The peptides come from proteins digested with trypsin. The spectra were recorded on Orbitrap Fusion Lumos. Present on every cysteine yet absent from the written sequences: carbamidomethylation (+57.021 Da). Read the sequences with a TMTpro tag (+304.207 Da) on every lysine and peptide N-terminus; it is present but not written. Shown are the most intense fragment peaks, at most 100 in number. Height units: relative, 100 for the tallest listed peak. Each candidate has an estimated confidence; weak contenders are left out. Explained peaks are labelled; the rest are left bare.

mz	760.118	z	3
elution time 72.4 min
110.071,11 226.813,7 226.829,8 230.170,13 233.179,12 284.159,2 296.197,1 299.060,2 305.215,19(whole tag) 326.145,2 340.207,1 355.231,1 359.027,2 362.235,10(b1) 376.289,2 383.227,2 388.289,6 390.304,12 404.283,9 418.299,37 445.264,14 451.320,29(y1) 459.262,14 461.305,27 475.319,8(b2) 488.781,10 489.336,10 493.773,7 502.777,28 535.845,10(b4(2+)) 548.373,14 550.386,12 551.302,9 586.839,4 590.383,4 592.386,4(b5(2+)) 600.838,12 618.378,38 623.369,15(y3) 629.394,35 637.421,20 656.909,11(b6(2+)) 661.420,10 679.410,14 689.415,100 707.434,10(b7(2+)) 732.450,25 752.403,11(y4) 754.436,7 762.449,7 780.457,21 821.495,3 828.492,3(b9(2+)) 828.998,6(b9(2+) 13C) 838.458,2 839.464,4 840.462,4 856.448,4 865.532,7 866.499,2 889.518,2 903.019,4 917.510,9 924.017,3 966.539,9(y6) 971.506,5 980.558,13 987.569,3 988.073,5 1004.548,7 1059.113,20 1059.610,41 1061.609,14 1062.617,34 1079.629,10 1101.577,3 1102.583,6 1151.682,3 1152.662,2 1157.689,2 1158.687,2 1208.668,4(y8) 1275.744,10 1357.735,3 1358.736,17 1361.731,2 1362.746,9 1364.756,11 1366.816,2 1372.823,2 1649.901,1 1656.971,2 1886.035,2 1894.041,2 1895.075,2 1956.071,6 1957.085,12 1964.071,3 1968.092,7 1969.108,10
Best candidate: GIYKLETIEGS(+27.99)K
How sure: about even
Neutral mass: 2277.332 Da